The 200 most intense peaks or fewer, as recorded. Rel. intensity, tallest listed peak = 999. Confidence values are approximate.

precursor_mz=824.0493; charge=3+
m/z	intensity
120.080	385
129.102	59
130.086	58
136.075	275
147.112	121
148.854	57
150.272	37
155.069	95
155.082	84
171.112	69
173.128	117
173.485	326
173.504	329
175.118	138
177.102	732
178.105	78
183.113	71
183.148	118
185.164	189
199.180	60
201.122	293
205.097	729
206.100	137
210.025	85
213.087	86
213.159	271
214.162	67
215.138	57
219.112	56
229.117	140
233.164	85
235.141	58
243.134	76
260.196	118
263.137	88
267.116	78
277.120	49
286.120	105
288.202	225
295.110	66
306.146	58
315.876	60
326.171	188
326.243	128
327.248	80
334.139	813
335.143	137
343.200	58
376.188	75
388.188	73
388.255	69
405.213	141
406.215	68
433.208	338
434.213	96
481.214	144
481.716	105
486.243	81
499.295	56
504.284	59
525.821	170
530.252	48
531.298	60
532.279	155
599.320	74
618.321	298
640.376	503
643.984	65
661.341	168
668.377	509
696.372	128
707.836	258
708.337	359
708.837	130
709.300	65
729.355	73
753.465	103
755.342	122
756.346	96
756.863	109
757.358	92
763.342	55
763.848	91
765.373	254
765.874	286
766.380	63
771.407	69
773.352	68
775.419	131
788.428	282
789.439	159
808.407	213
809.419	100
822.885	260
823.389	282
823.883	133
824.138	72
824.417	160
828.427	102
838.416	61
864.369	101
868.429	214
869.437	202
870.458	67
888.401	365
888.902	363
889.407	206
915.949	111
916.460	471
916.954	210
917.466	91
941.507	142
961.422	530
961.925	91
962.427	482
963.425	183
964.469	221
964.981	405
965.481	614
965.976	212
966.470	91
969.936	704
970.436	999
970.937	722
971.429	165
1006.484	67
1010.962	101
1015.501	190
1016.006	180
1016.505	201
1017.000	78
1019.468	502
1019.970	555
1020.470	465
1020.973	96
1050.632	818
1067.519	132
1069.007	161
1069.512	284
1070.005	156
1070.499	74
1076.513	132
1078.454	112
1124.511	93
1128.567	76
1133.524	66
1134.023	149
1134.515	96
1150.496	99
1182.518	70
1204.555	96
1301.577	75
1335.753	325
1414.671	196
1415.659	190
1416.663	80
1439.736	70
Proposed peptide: GFEVVYMTEPIDEYC[Carbamidomethyl]VQQLK with a sodium ion in place of a proton (+21.982 Da); the site is not settled
Posterior probability: 90%
Source protein: Heat shock protein HSP 90-beta (Hsp90ab1, P11499)
Protein positions: 507-526
Protein's organism: Mus musculus
Fragment matches:
| m/z | ion |
|---|---|
| 120.080 | immonium F |
| 129.102 | y1-H2O |
| 130.086 | y1-NH3 |
| 136.075 | immonium Y |
| 147.112 | y1 |
| 177.102 | a2 |
| 178.105 | a2 iso1 |
| 205.097 | b2 |
| 206.100 | b2 iso1 |
| 260.196 | y2 |
| 306.146 | a3 |
| 334.139 | b3 |
| 335.143 | b3 iso1 |
| 376.188 | int FEV |
| 388.255 | y3 |
| 405.213 | a4 |
| 406.215 | a4 iso1 |
| 433.208 | b4 |
| 434.213 | b4 iso1 |
| 499.295 | y4-NH3 |
| 504.284 | a5 |
| 532.279 | b5 |
| 707.836 | y11++ |
| 708.337 | y11++ iso1 |
| 708.837 | y11++ iso2 |
| 763.342 | y12-H2O++ |
| 763.848 | y12-NH3++ |
| 775.419 | y6 |
| 888.401 | y14++ |
| 888.902 | y14++ iso1 |
| 889.407 | y14++ iso2 |
| 961.422 | y15-NH3++ |
| 961.925 | y15-NH3++ iso1 |
| 969.936 | y15++ |
| 970.436 | y15++ iso1 |
| 970.937 | y15++ iso2 |
| 1010.962 | y16-NH3++ |
| 1019.468 | y16++ |
| 1019.970 | y16++ iso1 |
| 1020.470 | y16++ iso2 |
| 1020.973 | y16++ iso3 |
| 1067.519 | y8 |
| 1069.007 | y17++ |
| 1069.512 | y17++ iso1 |
| 1070.005 | y17++ iso2 |
| 1070.499 | y17++ iso3 |
| 1124.511 | y18-H2O++ |
| 1133.524 | y18++ |
| 1134.023 | y18++ iso1 |
| 1134.515 | y18++ iso2 |
| 1414.671 | y11 |

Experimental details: The sample originates from Mus musculus. Proteolysis was carried out with trypsin. Instrument: Orbitrap Fusion Lumos, HCD.